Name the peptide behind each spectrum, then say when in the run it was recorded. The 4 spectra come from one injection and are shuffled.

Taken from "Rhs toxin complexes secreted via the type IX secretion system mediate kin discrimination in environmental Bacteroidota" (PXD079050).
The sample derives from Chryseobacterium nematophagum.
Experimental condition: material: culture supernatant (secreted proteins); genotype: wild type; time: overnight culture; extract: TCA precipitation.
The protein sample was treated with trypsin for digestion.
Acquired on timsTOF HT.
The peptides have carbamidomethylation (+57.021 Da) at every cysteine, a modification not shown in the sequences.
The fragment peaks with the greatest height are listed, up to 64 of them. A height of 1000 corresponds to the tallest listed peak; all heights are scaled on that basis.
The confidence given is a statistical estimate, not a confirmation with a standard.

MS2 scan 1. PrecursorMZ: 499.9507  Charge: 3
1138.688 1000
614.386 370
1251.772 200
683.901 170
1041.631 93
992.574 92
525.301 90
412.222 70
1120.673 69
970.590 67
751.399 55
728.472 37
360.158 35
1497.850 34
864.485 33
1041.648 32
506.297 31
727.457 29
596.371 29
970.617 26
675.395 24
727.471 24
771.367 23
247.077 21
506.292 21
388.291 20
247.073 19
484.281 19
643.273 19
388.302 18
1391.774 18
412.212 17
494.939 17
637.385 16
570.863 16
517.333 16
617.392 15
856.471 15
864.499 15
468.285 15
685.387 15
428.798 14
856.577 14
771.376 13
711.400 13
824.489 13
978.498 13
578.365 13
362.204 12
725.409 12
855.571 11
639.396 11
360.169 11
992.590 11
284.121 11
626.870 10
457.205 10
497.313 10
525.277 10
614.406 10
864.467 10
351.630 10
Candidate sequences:
- MDIPADKIPELKK: confident
Fragment ions: 247.073 [b2]; 360.158 [b3]; 388.291 [y3]; 457.205 [b4]; 517.333 [y4]; 525.301 [internal PADKI]; 596.371 [y5-H2O]; 614.386 [y5]; 643.273 [b6]; 675.395 [y12-NH3^2+]; 683.901 [y12^2+]; 727.471 [y6]; 771.367 [b7]; 855.571 [y7]; 970.590 [y8]; 1041.631 [y9]; 1120.673 [y10-H2O]; 1138.688 [y10]; 1251.772 [y11]
Recorded at 32.3 min

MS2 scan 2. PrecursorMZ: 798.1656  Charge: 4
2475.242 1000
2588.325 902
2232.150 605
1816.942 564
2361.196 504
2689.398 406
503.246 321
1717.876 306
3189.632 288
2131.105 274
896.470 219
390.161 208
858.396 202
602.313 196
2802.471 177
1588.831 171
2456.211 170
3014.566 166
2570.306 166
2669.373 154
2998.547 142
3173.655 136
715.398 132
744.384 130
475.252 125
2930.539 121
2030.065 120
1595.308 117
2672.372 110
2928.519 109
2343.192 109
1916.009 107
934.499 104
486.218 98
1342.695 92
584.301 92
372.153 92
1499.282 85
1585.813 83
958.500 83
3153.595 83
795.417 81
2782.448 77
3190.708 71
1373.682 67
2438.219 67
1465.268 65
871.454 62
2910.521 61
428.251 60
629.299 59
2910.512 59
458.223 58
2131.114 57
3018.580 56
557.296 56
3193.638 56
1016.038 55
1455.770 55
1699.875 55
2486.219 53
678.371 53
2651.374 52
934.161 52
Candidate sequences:
- SSSQIVLNETTNVVEVFIDKKPMPCPTR: confident
Fragment ions: 372.153 [b4-H2O]; 390.161 [b4]; 428.251 [internal SQIV]; 458.223 [internal LNET]; 475.252 [a5]; 486.218 [b5-NH3]; 503.246 [b5]; 584.301 [b6-H2O]; 602.313 [b6]; 715.398 [b7]; 858.396 [y7]; 896.470 [y23^3+]; 934.161 [y24^3+]; 934.499 [y24^3+ 13C]; 1342.695 [y11]; 1373.682 [b13]; 1455.770 [y25-H2O^2+]; 1588.831 [y13]; 1595.308 [parent^2+]; 1699.875 [y14-H2O]; 1717.876 [y14]; 1816.942 [y15]; 1916.009 [y16]; 2030.065 [y17]; 2131.105 [y18]; 2232.150 [y19]; 2343.192 [y20-H2O]; 2361.196 [y20]; 2475.242 [y21]; 2570.306 [y22-H2O]; 2588.325 [y22]; 2669.373 [y23-H2O]; 2782.448 [y24-H2O]; 2910.521 [y25-H2O]; 2928.519 [y25]; 3189.632 [parent]
Recorded at 55.3 min

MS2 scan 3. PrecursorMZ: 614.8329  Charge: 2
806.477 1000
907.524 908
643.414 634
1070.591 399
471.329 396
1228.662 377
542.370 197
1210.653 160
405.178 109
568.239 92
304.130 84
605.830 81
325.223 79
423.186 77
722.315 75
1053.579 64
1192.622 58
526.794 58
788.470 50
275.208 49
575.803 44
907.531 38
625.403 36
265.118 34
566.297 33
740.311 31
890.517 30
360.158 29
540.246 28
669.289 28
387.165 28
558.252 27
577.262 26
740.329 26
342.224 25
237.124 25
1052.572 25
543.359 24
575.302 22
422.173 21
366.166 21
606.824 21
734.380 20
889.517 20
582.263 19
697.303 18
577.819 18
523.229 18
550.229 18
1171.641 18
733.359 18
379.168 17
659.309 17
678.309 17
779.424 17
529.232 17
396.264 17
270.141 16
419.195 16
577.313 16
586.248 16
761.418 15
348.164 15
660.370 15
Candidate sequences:
- GTYTYTAPVKK: confident
Fragment ions: 237.124 [internal TY-CO]; 265.118 [internal TY]; 275.208 [y2]; 304.130 [b3-H2O]; 325.223 [internal PVK]; 366.166 [internal TYT]; 396.264 [internal APVK]; 405.178 [b4-H2O]; 423.186 [b4]; 471.329 [y4]; 526.794 [y9-H2O^2+]; 529.232 [internal TYTY]; 542.370 [y5]; 558.252 [a5]; 568.239 [b5-H2O]; 577.313 [y10-H2O^2+]; 577.819 [y10-H2O^2+ 13C]; 586.248 [b5]; 605.830 [parent-H2O^2+]; 625.403 [y6-H2O]; 643.414 [y6]; 669.289 [b6-H2O]; 740.329 [b7-H2O]; 788.470 [y7-H2O]; 806.477 [y7]; 889.517 [y8-H2O]; 907.524 [y8]; 1052.572 [y9-H2O]; 1070.591 [y9]; 1171.641 [y10]; 1228.662 [parent]
Recorded at 21.1 min

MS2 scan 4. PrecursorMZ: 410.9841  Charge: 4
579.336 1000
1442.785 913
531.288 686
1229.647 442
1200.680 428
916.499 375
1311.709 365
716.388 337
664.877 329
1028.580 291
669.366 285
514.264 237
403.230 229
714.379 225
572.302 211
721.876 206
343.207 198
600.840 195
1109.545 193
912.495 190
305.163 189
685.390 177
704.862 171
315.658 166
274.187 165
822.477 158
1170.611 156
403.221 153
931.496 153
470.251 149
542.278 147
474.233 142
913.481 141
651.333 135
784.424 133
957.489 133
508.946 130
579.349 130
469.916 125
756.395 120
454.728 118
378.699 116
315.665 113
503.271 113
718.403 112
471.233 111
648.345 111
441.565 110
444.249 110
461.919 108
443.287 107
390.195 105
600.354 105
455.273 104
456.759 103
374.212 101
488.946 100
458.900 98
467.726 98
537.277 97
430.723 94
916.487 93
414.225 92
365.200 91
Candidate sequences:
- VVNQIRGTNKQEVR: confident
Fragment ions: 274.187 [y2]; 378.699 [y6-NH3^2+]; 403.230 [y3]; 455.273 [internal QIRG]; 514.264 [y4-NH3]; 531.288 [y4]; 600.840 [y10^2+]; 664.877 [y11^2+]; 756.395 [y6-NH3]; 913.481 [y8-H2O]; 931.496 [y8]; 1200.680 [y10]; 1311.709 [y11-NH3]; 1442.785 [y12]
Recorded at 17.8 min